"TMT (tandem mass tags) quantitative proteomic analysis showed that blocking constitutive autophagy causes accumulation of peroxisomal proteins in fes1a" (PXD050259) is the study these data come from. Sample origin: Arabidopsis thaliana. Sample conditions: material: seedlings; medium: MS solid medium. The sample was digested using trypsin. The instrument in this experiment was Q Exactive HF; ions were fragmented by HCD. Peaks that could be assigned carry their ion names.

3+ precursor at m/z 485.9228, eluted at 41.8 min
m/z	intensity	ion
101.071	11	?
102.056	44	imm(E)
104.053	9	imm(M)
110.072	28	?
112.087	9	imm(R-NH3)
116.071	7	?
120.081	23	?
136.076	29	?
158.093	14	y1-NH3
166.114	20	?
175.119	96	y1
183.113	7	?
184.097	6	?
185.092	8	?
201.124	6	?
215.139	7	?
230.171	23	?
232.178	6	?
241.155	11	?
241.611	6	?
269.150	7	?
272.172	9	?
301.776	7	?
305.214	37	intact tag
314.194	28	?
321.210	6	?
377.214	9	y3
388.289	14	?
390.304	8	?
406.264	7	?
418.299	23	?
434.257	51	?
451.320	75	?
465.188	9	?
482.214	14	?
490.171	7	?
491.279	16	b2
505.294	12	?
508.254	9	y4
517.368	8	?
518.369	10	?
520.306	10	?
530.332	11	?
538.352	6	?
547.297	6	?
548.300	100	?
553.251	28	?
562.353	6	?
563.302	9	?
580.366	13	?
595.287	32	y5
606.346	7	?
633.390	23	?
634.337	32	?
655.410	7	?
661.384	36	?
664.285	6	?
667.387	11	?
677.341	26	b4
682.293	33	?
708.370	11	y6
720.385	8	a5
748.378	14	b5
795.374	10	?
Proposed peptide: (+304.21)-GEEGALSMTTR - 90%
PTMs: a TMTpro tag on the N-terminus; Chemical formula: C53[13C]7H103N15[15N]2O22S; Theoretical neutral mass: 1454.7360 Da; Matched intensity: 28%; Backbone bonds with an ion: 7 of 10; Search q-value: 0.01; Order not fixed by the main ion series: G1-E2, E3-G4